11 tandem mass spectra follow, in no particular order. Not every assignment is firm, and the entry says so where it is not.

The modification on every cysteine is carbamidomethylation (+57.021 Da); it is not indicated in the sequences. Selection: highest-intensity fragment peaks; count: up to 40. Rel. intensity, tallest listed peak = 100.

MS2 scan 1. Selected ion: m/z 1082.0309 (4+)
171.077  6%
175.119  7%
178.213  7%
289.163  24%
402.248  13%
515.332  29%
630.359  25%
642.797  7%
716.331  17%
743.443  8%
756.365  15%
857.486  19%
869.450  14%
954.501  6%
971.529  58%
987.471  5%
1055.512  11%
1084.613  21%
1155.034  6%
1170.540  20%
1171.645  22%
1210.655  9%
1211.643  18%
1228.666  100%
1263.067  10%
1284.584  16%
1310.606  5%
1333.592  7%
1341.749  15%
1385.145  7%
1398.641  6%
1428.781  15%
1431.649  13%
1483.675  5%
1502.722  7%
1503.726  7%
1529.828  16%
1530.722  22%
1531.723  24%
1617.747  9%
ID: NQDRIELGEDNFVSKNNM[+15.9949]STTDTGITSLGSLNNLDLINR
Match confidence: high, 99%
Assignments:
171.077  6% [unknown]
175.119  7% [y1]
178.213  7% [unknown]
289.163  24% [y2]
402.248  13% [y3]
515.332  29% [y4]
630.359  25% [y5]
642.797  7% [b11²⁺]
716.331  17% [b12²⁺]
743.443  8% [y6]
756.365  15% [b6]
857.486  19% [y7]
869.450  14% [b7]
954.501  6% [y8-NH3]
971.529  58% [y8]
987.471  5% [b17²⁺]
1055.512  11% [b9]
1084.613  21% [y9]
1155.034  6% [b20²⁺]
1170.540  20% [b10]
1171.645  22% [y10]
1210.655  9% [y11-H2O]
1211.643  18% [y11-NH3]
1228.666  100% [y11]
1263.067  10% [b22²⁺]
1284.584  16% [b11]
1310.606  5% [unknown]
1333.592  7% [b24-NH3²⁺]
1341.749  15% [y12]
1385.145  7% [unknown]
1398.641  6% [b25²⁺]
1428.781  15% [y13]
1431.649  13% [b12]
1483.675  5% [b27-H2O²⁺]
1502.722  7% [a13]
1503.726  7% [a13 13C]
1529.828  16% [y14]
1530.722  22% [b13]
1531.723  24% [b13 13C]
1617.747  9% [b14]

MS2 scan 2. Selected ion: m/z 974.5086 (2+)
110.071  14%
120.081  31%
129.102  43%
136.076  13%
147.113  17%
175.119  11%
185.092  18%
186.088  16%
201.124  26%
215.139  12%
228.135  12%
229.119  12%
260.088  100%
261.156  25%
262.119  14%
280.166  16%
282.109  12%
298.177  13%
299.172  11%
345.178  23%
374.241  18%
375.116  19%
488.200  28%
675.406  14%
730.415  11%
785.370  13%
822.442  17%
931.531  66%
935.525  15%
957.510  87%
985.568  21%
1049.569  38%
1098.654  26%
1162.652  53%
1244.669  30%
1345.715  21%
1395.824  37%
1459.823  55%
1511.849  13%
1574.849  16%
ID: SGDIDPSIINLM[+15.9949]STILNK as its M+1 isotope
Match confidence: high, 99%
Assignments:
110.071  14% [unknown]
120.081  31% [unknown]
129.102  43% [y1-H2O]
136.076  13% [unknown]
147.113  17% [y1]
175.119  11% [unknown]
185.092  18% [PS internal]
186.088  16% [unknown]
201.124  26% [SI internal]
215.139  12% [TI internal]
228.135  12% [IN internal]
229.119  12% [DI internal]
260.088  100% [b3]
261.156  25% [y2]
262.119  14% [unknown]
280.166  16% [PSI-H2O internal]
282.109  12% [unknown]
298.177  13% [PSI internal]
299.172  11% [unknown]
345.178  23% [unknown]
374.241  18% [y3]
375.116  19% [unknown]
488.200  28% [b5]
675.406  14% [y6]
730.415  11% [y13²⁺]
785.370  13% [b8]
822.442  17% [y7]
931.531  66% [unknown]
935.525  15% [y8]
957.510  87% [unknown]
985.568  21% [y9-CH4SO]
1049.569  38% [y9]
1098.654  26% [y10-CH4SO]
1162.652  53% [y10]
1244.669  30% [unknown]
1345.715  21% [unknown]
1395.824  37% [y13-CH4SO]
1459.823  55% [y13]
1511.849  13% [unknown]
1574.849  16% [y14]

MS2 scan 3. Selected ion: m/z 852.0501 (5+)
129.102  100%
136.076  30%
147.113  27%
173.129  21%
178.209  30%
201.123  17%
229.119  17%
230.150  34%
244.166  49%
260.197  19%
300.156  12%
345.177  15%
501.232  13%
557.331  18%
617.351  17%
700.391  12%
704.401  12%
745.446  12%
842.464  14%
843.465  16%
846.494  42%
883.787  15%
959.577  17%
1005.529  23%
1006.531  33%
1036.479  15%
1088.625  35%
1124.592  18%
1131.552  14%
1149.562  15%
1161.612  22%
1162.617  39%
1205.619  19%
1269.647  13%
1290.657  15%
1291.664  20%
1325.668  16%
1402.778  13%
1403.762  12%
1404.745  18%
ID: no reliable match

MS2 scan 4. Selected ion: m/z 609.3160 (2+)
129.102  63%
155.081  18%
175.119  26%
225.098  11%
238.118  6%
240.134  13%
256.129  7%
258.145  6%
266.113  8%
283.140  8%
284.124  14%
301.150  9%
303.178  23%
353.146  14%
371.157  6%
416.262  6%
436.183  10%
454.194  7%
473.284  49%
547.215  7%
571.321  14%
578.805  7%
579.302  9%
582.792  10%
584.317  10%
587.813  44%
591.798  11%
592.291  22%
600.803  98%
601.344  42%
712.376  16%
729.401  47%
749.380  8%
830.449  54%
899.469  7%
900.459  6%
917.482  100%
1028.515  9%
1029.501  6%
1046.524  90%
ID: none found

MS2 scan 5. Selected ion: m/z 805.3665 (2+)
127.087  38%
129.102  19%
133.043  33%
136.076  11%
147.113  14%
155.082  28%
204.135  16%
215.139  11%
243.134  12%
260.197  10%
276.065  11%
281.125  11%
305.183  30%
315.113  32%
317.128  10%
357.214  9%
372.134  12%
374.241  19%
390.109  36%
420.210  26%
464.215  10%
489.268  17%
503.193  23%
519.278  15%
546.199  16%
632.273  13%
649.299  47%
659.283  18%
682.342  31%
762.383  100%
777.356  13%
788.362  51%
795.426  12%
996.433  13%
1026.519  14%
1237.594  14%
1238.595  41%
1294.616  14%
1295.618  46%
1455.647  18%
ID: GPCGPDTEIYVDTGK as its M+1 isotope
Match confidence: high, 99%
Assignments:
127.087  38% [a2]
129.102  19% [y1-H2O]
133.043  33% [imm C(cam)]
136.076  11% [imm Y]
147.113  14% [y1]
155.082  28% [b2]
204.135  16% [y2]
215.139  11% [unknown]
243.134  12% [unknown]
260.197  10% [unknown]
276.065  11% [unknown]
281.125  11% [unknown]
305.183  30% [y3]
315.113  32% [b3]
317.128  10% [unknown]
357.214  9% [unknown]
372.134  12% [b4]
374.241  19% [unknown]
390.109  36% [unknown]
420.210  26% [y4]
464.215  10% [unknown]
489.268  17% [unknown]
503.193  23% [unknown]
519.278  15% [y5]
546.199  16% [unknown]
632.273  13% [unknown]
649.299  47% [unknown]
659.283  18% [unknown]
682.342  31% [y6]
762.383  100% [unknown]
777.356  13% [unknown]
788.362  51% [unknown]
795.426  12% [y7]
996.433  13% [unknown]
1026.519  14% [unknown]
1237.594  14% [y11]
1238.595  41% [y11 13C]
1294.616  14% [y12]
1295.618  46% [y12 13C]
1455.647  18% [unknown]

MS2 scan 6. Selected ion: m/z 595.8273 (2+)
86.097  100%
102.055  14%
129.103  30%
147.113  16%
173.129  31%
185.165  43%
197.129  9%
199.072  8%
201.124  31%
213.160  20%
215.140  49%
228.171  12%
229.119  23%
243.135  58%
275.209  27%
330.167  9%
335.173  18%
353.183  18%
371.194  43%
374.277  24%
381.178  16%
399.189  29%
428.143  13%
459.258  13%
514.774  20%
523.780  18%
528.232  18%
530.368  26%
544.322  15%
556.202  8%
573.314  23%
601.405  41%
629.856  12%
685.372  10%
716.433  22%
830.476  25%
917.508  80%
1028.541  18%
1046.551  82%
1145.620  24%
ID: [+42.0106]-VESNDAGVVKK as its M+3 isotope
Match confidence: fairly high, 90%
Assignments:
86.097  100% [unknown]
102.055  14% [imm E]
129.103  30% [y1-H2O]
147.113  16% [y1]
173.129  31% [unknown]
185.165  43% [unknown]
197.129  9% [unknown]
199.072  8% [unknown]
201.124  31% [unknown]
213.160  20% [unknown]
215.140  49% [unknown]
228.171  12% [VK internal]
229.119  23% [unknown]
243.135  58% [a2]
275.209  27% [y2]
330.167  9% [a3]
335.173  18% [unknown]
353.183  18% [unknown]
371.194  43% [unknown]
374.277  24% [y3]
381.178  16% [unknown]
399.189  29% [unknown]
428.143  13% [unknown]
459.258  13% [y9²⁺]
514.774  20% [y10-H2O²⁺]
523.780  18% [y10²⁺]
528.232  18% [unknown]
530.368  26% [y5]
544.322  15% [unknown]
556.202  8% [unknown]
573.314  23% [unknown]
601.405  41% [y6]
629.856  12% [unknown]
685.372  10% [unknown]
716.433  22% [y7]
830.476  25% [y8]
917.508  80% [y9]
1028.541  18% [y10-H2O]
1046.551  82% [y10]
1145.620  24% [unknown]

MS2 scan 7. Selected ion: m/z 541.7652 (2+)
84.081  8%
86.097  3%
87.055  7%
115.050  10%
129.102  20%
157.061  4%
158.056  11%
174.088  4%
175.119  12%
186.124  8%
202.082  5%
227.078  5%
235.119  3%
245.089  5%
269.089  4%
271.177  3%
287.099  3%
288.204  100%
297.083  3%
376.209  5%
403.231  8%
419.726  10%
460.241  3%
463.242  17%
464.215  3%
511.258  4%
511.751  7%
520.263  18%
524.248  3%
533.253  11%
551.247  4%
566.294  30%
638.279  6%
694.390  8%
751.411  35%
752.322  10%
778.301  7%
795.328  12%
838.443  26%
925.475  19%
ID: [+42.0106]-N[+0.9840]SSGKYDLR
Match confidence: medium, 75%
Alternative assignments: [+42.0106]-NSSGKYDLR as its M+1 isotope (very low, 15%)
Deamidation and a 13C precursor both add about 1 Da.
Assignments, assuming the first:
84.081  8% [imm K-NH3]
86.097  3% [imm L/I]
87.055  7% [unknown]
115.050  10% [unknown]
129.102  20% [unknown]
157.061  4% [unknown]
158.056  11% [unknown]
174.088  4% [unknown]
175.119  12% [y1]
186.124  8% [GK internal]
202.082  5% [unknown]
227.078  5% [unknown]
235.119  3% [unknown]
245.089  5% [unknown]
269.089  4% [unknown]
271.177  3% [y2-NH3]
287.099  3% [unknown]
288.204  100% [y2]
297.083  3% [unknown]
376.209  5% [y6²⁺]
403.231  8% [y3]
419.726  10% [y7²⁺]
460.241  3% [unknown]
463.242  17% [y8²⁺]
464.215  3% [GKYD internal]
511.258  4% [unknown]
511.751  7% [unknown]
520.263  18% [unknown]
524.248  3% [unknown]
533.253  11% [prec-NH3²⁺]
551.247  4% [unknown]
566.294  30% [y4]
638.279  6% [unknown]
694.390  8% [y5]
751.411  35% [y6]
752.322  10% [unknown]
778.301  7% [unknown]
795.328  12% [unknown]
838.443  26% [y7]
925.475  19% [y8]

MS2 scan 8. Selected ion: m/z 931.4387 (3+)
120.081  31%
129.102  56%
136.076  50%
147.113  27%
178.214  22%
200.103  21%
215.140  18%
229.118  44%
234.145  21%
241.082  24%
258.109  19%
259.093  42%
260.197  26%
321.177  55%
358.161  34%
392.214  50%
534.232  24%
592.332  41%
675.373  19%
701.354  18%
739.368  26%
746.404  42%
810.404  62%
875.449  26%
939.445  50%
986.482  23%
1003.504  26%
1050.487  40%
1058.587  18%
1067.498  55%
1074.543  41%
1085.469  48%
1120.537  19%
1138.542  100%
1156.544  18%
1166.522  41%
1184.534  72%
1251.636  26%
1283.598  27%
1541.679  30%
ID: LGTVM[+15.9949]FEM[+15.9949]SGVVEELAQEAM[+15.9949]SLASSK
Match confidence: high, 99%
Assignments:
120.081  31% [imm F]
129.102  56% [y1-H2O]
136.076  50% [unknown]
147.113  27% [y1]
178.214  22% [unknown]
200.103  21% [AQ internal]
215.140  18% [unknown]
229.118  44% [VE internal]
234.145  21% [y2]
241.082  24% [EE-H2O internal]
258.109  19% [QE internal]
259.093  42% [EE internal]
260.197  26% [unknown]
321.177  55% [y3]
358.161  34% [VEE internal]
392.214  50% [y4]
534.232  24% [unknown]
592.332  41% [y6]
675.373  19% [y7-CH4SO]
701.354  18% [unknown]
739.368  26% [y7]
746.404  42% [y8-CH4SO]
810.404  62% [y8]
875.449  26% [y9-CH4SO]
939.445  50% [y9]
986.482  23% [unknown]
1003.504  26% [y10-CH4SO]
1050.487  40% [y10-NH3]
1058.587  18% [unknown]
1067.498  55% [y10]
1074.543  41% [y11-CH4SO]
1085.469  48% [b10]
1120.537  19% [y11-H2O]
1138.542  100% [y11]
1156.544  18% [a11]
1166.522  41% [b11-H2O]
1184.534  72% [b11]
1251.636  26% [y12]
1283.598  27% [b12]
1541.679  30% [b14]

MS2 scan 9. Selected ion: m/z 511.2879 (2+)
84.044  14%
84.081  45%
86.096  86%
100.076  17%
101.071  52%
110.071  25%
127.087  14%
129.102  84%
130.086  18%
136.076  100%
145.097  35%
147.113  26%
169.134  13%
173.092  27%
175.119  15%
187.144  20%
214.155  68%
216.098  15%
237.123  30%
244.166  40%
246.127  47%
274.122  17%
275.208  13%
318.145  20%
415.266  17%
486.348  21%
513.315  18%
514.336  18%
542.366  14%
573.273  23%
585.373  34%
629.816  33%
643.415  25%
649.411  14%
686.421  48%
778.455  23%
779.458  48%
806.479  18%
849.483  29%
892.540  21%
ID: [+42.0106]-ATYTAVKPK as its M+1 isotope
Match confidence: fairly high, 90%
Assignments:
84.044  14% [unknown]
84.081  45% [imm K-NH3]
86.096  86% [unknown]
100.076  17% [unknown]
101.071  52% [unknown]
110.071  25% [unknown]
127.087  14% [unknown]
129.102  84% [y1-H2O]
130.086  18% [y1-NH3]
136.076  100% [imm Y]
145.097  35% [unknown]
147.113  26% [y1]
169.134  13% [unknown]
173.092  27% [unknown]
175.119  15% [unknown]
187.144  20% [unknown]
214.155  68% [unknown]
216.098  15% [unknown]
237.123  30% [unknown]
244.166  40% [y2]
246.127  47% [unknown]
274.122  17% [unknown]
275.208  13% [unknown]
318.145  20% [unknown]
415.266  17% [unknown]
486.348  21% [unknown]
513.315  18% [unknown]
514.336  18% [unknown]
542.366  14% [y5]
573.273  23% [unknown]
585.373  34% [unknown]
629.816  33% [unknown]
643.415  25% [y6]
649.411  14% [unknown]
686.421  48% [unknown]
778.455  23% [unknown]
779.458  48% [unknown]
806.479  18% [y7]
849.483  29% [unknown]
892.540  21% [unknown]

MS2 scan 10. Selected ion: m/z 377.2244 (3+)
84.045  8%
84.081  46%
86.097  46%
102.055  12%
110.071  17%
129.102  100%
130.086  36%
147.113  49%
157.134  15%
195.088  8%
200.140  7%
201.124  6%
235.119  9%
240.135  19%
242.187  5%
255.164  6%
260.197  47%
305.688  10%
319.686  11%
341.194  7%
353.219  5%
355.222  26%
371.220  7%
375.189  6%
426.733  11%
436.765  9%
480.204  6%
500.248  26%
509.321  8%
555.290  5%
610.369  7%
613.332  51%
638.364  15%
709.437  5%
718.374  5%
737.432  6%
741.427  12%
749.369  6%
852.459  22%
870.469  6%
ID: QIQKN[+0.9840]KEIK
Match confidence: medium, 75%
Alternative assignments: Q[+0.9840]IQKNKEIK (very low, 15%); QIQ[+0.9840]KNKEIK (very low, 10%)
Positional isomers that this scan does not fully resolve.
Assignments, assuming the first:
84.045  8% [imm E-H2O]
84.081  46% [imm K-NH3]
86.097  46% [imm L/I]
102.055  12% [imm E]
110.071  17% [unknown]
129.102  100% [y1-H2O]
130.086  36% [y1-NH3]
147.113  49% [y1]
157.134  15% [unknown]
195.088  8% [unknown]
200.140  7% [unknown]
201.124  6% [unknown]
235.119  9% [unknown]
240.135  19% [unknown]
242.187  5% [y2-H2O]
255.164  6% [unknown]
260.197  47% [y2]
305.688  10% [unknown]
319.686  11% [unknown]
341.194  7% [unknown]
353.219  5% [unknown]
355.222  26% [unknown]
371.220  7% [b6²⁺]
375.189  6% [unknown]
426.733  11% [b7-H2O²⁺]
436.765  9% [unknown]
480.204  6% [unknown]
500.248  26% [unknown]
509.321  8% [unknown]
555.290  5% [unknown]
610.369  7% [unknown]
613.332  51% [b5]
638.364  15% [unknown]
709.437  5% [unknown]
718.374  5% [unknown]
737.432  6% [unknown]
741.427  12% [b6]
749.369  6% [unknown]
852.459  22% [b7-H2O]
870.469  6% [b7]

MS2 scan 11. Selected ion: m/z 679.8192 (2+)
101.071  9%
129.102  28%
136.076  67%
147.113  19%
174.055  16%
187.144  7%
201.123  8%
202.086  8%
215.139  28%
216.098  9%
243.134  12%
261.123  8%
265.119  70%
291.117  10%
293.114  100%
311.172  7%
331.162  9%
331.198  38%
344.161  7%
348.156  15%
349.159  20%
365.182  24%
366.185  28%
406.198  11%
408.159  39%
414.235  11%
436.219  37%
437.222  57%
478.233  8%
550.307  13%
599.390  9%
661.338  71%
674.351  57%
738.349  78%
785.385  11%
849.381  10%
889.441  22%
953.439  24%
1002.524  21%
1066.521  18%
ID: YELSQPYM[+15.9949]PSK
Match confidence: high, 99%
Assignments:
101.071  9% [imm Q]
129.102  28% [y1-H2O]
136.076  67% [imm Y]
147.113  19% [y1]
174.055  16% [unknown]
187.144  7% [unknown]
201.123  8% [LS internal]
202.086  8% [unknown]
215.139  28% [EL-CO internal]
216.098  9% [SQ internal]
243.134  12% [EL internal]
261.123  8% [PY internal]
265.119  70% [a2]
291.117  10% [unknown]
293.114  100% [b2]
311.172  7% [unknown]
331.162  9% [unknown]
331.198  38% [y3]
344.161  7% [unknown]
348.156  15% [unknown]
349.159  20% [unknown]
365.182  24% [unknown]
366.185  28% [unknown]
406.198  11% [b3]
408.159  39% [PYM[+15.9949] internal]
414.235  11% [y4-CH4SO]
436.219  37% [unknown]
437.222  57% [unknown]
478.233  8% [y4]
550.307  13% [unknown]
599.390  9% [unknown]
661.338  71% [unknown]
674.351  57% [y6-CH4SO]
738.349  78% [y6]
785.385  11% [unknown]
849.381  10% [y7-NH3]
889.441  22% [y8-CH4SO]
953.439  24% [y8]
1002.524  21% [y9-CH4SO]
1066.521  18% [y9]

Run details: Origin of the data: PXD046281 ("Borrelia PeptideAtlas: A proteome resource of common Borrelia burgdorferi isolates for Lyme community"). Sampled organism(s): Borreliella burgdorferi.